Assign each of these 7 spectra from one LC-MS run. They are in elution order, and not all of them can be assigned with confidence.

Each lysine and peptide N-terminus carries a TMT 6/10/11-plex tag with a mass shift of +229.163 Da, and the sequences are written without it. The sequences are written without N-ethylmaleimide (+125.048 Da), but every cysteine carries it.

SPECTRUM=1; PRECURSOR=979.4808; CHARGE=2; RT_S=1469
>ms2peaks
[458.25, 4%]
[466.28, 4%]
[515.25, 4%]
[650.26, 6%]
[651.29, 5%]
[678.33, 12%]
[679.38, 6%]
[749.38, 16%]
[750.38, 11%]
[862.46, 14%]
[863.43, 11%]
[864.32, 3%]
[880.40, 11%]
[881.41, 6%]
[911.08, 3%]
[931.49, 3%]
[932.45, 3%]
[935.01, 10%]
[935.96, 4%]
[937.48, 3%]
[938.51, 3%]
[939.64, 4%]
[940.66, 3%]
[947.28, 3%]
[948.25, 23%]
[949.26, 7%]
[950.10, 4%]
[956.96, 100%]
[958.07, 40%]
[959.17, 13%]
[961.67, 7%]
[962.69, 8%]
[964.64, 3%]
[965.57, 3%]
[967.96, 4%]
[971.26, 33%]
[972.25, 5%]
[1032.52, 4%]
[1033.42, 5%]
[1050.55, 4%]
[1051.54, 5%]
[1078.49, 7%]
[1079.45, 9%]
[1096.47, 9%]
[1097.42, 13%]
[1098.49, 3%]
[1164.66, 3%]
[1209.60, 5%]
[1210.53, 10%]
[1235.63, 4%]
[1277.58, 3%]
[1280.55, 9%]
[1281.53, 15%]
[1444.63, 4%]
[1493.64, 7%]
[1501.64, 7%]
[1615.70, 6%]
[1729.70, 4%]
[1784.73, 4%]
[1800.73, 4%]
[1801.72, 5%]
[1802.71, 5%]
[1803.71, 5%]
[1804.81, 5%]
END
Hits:
  NNGYAISTPTS(fo)EQYR (low, 45%)
  NNGYAISTPT(fo)SEQYR (very low, 30%)
  NNGYAIST(fo)PTSEQYR (very low, 15%)
The doubt is over which residue is modified.
Annotated peaks under the best match: 466.28 y3, 1096.47 y9, 1209.60 y10, 1280.55 y11, 458.25 b2, 515.25 b3, 678.33 b4, 749.38 b5, 862.46 b6, 1050.55 b8, 1078.49 y9-18, 1079.45 y9-17, 931.49 b7-18, 932.45 b7-17, 1032.52 b8-18, 1033.42 b8-17, 650.26 a4, 679.38 b4+i

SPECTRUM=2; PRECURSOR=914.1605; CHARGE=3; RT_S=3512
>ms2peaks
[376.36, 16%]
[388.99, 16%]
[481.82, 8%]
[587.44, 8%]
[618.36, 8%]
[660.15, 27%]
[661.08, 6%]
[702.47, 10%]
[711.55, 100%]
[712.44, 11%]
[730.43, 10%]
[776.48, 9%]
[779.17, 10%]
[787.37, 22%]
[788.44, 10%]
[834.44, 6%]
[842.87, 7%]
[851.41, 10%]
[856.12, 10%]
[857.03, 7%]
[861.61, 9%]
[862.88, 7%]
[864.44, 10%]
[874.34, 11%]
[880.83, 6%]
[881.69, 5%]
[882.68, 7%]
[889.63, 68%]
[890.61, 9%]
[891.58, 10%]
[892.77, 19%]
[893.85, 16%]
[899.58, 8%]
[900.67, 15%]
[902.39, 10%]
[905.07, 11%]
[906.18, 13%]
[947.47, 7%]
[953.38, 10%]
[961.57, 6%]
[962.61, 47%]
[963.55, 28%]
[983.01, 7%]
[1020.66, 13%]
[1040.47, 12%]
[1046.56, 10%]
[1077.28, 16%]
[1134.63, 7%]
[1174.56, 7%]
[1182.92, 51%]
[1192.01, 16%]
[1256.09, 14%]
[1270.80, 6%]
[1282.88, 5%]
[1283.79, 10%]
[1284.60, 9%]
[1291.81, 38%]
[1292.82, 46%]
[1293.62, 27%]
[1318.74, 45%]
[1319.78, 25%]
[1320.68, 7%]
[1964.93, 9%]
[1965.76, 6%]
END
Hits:
  KIFDLQDWSQEDERDK as its M+1 isotope (medium, 75%)
  KIFDLQ(deam)DWSQEDERDK (very low, 20%)
The 1 Da shift has two readings: isotope or deamidation.
Annotated peaks under the best match: 376.36 y1, 776.48 y4, 388.99 y4(2+), 891.58 y5, 618.36 y8(2+), 711.55 y9(2+), 889.63 y12(2+), 1077.28 y15(2+), 587.44 b1, 962.61 b4, 481.82 b4(2+), 1318.74 b7, 660.15 b7(2+), 983.01 b12(2+), 1182.92 b15(2+), 874.34 y5-17, 702.47 y9-18(2+), 851.41 b10-18(2+), 1020.66 y6 or y14(2+), 963.55 b4+i, 1319.78 b7+i

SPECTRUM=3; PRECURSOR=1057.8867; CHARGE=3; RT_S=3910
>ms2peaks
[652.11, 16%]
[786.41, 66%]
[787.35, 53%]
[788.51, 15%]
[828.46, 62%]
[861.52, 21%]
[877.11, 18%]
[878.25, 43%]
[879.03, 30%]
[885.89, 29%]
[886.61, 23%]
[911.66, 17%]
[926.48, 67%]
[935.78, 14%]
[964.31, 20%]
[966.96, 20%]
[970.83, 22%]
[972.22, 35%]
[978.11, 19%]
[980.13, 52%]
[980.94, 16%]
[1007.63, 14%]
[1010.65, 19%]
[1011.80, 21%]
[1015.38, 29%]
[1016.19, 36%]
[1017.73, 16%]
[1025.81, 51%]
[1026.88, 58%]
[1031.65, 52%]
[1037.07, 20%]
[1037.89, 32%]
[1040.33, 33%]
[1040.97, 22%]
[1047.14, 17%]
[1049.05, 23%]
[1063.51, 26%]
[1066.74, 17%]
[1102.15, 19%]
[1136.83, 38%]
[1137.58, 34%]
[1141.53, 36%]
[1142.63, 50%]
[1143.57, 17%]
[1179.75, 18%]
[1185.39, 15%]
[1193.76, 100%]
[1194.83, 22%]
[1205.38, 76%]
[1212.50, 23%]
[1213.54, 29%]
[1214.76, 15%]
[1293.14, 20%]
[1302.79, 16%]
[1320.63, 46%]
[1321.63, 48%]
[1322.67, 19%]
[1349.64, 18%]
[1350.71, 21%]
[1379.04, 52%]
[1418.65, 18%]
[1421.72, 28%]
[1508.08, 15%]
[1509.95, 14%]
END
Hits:
  GPHLVQSDGTVPFWAHAGN(deam)AIPSADQIR (medium, 80%)
  something unlisted (very low, 20%)
Annotated peaks: 786.41 y7, 1142.63 y11, 1213.54 y12, 1350.71 y13, 1421.72 y14, 878.25 y16(2+), 926.48 y17(2+), 1026.88 y19(2+), 861.52 b6, 1063.51 b8, 1320.63 b11, 911.66 b15(2+), 980.13 b16(2+), 1015.38 b17(2+), 1136.83 b20(2+), 1193.76 b21(2+), 828.46 b22(3+), 1321.63 b24(2+), 1379.04 b25(2+), 1302.79 b11-18, 1143.57 y11+i

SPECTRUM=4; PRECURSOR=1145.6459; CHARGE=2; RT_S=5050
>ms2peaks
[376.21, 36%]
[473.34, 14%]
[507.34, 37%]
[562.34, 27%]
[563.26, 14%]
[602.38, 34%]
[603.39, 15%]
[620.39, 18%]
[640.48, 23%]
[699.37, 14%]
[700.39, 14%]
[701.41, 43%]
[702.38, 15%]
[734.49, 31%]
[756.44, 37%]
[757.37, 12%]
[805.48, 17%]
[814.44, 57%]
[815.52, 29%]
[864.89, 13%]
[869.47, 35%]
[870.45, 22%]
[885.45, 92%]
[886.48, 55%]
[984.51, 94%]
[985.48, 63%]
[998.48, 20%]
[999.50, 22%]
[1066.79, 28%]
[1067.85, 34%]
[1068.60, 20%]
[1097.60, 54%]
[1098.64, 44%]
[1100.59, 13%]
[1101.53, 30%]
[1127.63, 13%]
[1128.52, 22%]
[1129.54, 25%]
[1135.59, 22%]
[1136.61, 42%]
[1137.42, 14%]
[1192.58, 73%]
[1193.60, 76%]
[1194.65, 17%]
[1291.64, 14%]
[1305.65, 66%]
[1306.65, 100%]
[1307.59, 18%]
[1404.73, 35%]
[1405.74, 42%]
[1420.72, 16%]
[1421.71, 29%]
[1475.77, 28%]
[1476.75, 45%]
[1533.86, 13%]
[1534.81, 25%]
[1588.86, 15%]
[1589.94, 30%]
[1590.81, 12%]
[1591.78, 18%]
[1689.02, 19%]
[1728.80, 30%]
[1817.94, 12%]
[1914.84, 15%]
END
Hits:
  NEEVLAVLGHELGHWK as its M+1 isotope (high, 99%)
Annotated peaks: 376.21 y1, 562.34 y2, 699.37 y3, 756.44 y4, 869.47 y5, 998.48 y6, 1135.59 y7, 1192.58 y8, 1305.65 y9, 1404.73 y10, 1475.77 y11, 1588.86 y12, 473.34 b2, 602.38 b3, 701.41 b4, 814.44 b5, 885.45 b6, 984.51 b7, 1097.60 b8, 1291.64 b10, 1420.72 b11, 1533.86 b12, 603.39 b3+i, 702.38 b4+i, 757.37 y4+i, 815.52 b5+i, 870.45 y5+i, 886.48 b6+i, 985.48 b7+i, 1098.64 b8+i

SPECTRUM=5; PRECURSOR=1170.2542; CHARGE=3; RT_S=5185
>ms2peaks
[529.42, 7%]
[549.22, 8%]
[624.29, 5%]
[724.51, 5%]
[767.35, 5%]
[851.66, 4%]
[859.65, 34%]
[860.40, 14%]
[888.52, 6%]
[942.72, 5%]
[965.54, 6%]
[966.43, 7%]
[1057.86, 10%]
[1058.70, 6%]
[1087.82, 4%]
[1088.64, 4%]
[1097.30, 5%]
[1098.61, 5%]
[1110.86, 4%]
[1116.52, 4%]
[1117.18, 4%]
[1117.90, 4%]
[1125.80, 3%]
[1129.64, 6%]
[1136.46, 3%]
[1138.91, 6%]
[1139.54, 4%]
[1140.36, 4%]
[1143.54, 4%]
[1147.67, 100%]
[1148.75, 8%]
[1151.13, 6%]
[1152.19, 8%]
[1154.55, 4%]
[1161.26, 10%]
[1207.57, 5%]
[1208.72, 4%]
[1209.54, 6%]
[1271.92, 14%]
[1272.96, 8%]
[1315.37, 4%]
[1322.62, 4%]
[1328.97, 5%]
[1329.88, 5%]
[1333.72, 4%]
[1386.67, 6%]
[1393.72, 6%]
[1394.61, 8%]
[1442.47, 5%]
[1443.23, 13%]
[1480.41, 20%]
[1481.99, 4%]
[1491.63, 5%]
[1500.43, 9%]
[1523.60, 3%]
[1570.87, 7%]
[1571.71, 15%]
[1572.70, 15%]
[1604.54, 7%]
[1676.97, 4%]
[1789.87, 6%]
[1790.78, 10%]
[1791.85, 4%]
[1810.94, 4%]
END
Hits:
  AAHDLLDIEGEPALDCRPIQETTDSISSR as its M+2 isotope (fairly high, 85%)
  AAHDLLDIEGEPALDCRPIQ(deam)ETTDSISSR as its M+1 isotope (very low, 5%)
The 1 Da shift has two readings: isotope or deamidation.
Annotated peaks under the best match: 549.22 y5, 1333.72 y12, 859.65 y14(2+), 1057.86 y18(2+), 1271.92 y22(2+), 1442.47 y25(2+), 624.29 b4, 965.54 b7, 1207.57 b9, 1393.72 b11, 1789.87 b15, 1087.82 b17(2+), 1571.71 b26-17(2+), 1208.72 b9+i

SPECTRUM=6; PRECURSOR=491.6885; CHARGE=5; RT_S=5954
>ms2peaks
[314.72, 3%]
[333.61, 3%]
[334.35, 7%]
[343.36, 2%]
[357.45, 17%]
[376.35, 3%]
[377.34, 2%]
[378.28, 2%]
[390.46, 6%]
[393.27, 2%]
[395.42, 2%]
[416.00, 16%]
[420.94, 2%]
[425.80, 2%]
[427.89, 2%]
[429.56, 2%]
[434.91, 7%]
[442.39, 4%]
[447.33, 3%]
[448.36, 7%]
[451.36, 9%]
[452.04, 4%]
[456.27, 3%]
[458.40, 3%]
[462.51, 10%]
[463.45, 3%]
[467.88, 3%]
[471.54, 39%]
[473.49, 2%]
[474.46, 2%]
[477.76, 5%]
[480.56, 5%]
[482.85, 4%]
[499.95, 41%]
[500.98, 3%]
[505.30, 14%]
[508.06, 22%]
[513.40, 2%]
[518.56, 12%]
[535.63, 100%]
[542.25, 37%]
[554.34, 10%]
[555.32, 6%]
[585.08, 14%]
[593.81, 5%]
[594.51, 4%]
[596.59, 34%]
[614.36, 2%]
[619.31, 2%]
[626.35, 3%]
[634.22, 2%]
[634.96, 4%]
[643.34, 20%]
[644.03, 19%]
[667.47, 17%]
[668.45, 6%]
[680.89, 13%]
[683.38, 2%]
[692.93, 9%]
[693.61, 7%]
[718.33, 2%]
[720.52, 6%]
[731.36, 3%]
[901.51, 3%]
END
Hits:
  IPNIYAIGDVVAGPM(ox)LAHK as its M+1 isotope (fairly high, 90%)
  IPNIYAIGDVVAGP(ox)MLAHK as its M+1 isotope (very low, 10%)
The doubt is over which residue is modified.
Annotated peaks under the best match: 376.35 y1, 471.54 y6(2+), 499.95 y7(2+), 535.63 y8(2+), 518.56 y13(3+), 542.25 y14(3+), 596.59 y15(3+), 554.34 b3, 667.47 b4, 416.00 b5(2+), 901.51 b6, 451.36 b6(2+), 508.06 b7(2+), 643.34 b10(2+), 692.93 b11(2+), 585.08 y9(2+) or b9-18(2+), 668.45 b4+i

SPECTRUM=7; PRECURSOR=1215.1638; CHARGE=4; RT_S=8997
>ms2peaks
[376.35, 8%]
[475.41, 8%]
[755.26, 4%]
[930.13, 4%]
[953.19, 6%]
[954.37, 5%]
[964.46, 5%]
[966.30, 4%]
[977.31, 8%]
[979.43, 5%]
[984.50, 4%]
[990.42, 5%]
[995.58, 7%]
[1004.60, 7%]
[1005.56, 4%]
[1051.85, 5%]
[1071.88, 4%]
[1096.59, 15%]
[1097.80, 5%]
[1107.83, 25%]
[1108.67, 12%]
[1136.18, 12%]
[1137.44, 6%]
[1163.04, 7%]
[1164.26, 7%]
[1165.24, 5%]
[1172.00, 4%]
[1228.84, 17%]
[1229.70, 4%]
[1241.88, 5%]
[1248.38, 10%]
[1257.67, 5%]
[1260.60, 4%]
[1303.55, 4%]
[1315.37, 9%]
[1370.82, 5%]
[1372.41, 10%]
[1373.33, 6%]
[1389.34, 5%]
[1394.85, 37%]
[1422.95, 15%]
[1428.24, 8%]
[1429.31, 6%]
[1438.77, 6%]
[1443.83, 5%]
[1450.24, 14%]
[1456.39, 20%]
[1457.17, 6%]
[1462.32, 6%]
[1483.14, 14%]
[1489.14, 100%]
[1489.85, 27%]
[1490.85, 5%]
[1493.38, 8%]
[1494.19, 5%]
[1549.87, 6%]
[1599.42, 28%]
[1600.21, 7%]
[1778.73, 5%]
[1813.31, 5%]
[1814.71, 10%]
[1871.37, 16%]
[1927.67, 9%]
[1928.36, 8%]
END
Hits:
  TGVACSVSQAQKDELILEGN(deam)DIELVSNSAALIQQATTVK (very low, 30%)
  TGVACSVSQ(deam)AQKDELILEGNDIELVSNSAALIQQATTVK (very low, 25%)
  TGVACSVSQAQ(deam)KDELILEGNDIELVSNSAALIQQATTVK (very low, 25%)
  something unlisted (very low, 20%)
The doubt is over which residue is modified.
Annotated peaks under the best match: 376.35 y1, 475.41 y2, 1004.60 y7, 930.13 b13(2+), 1107.83 b16(2+), 1228.84 b18(2+), 1372.41 b21(2+), 1493.38 b23(2+), 1549.87 b24(2+), 1599.42 b25(2+), 1814.71 b30(2+), 1871.37 b31(2+), 1927.67 b32(2+), 1248.38 b19-18(2+), 1005.56 y7+i

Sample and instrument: organism=Mus musculus. enzyme=trypsin. Run on LTQ Orbitrap Velos, fragmented with CID. MS2 resolution: low (0.5 m/z tolerance).